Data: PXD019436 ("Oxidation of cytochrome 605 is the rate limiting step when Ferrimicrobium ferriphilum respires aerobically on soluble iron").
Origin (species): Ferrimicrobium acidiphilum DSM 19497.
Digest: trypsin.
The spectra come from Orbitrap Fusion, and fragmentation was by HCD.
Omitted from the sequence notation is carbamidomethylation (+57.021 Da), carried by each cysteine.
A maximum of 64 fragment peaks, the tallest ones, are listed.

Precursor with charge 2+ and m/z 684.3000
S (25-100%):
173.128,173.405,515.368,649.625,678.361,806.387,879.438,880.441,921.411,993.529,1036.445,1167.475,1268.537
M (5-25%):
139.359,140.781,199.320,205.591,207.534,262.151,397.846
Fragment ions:
- a2, 173.128
- y2, 262.151
- y7, 806.387
- y8, 921.411
- y9, 1036.445
- y10, 1167.475
- y11, 1268.537
Putative peptide: VTMDDGCDLVSR [0.99]
Mods: only the fixed ones
Termini: one end was not made by the enzyme
Residues the ladder does not order: G6-V10, S11-R12